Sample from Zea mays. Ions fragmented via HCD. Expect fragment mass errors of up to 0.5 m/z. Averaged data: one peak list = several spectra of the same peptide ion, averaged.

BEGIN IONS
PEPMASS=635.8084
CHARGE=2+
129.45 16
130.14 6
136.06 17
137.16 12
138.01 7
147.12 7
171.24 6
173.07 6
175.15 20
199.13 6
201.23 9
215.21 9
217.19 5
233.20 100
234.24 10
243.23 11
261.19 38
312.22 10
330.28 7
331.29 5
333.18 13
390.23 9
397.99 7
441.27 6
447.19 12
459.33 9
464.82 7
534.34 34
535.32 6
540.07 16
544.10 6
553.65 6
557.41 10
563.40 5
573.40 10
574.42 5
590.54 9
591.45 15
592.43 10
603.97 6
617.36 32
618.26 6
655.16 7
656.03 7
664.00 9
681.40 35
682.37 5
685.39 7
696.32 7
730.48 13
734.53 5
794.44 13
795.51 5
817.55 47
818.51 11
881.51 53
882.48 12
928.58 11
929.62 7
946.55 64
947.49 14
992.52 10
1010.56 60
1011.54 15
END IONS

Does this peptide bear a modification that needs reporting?
Yes. Present: oxidation on M6.

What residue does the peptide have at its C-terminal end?
Arginine, R.

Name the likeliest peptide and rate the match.
FLESLM(+15.99)SNSAR - 99%

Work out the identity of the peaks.
175.15  y1
333.18  y3
447.19  y4
534.34  y5
681.40  y6
794.44  y7
397.99  y7++
881.51  y8
441.27  y8++
1010.56  y9
261.19  b2
390.23  b3
992.52  y9-H2O
243.23  b2-H2O
459.33  b4-H2O
233.20  a2
535.32  y5 13C
682.37  y6 13C
795.51  y7 13C
882.48  y8 13C
1011.54  y9 13C

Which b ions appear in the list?
b2 and b3.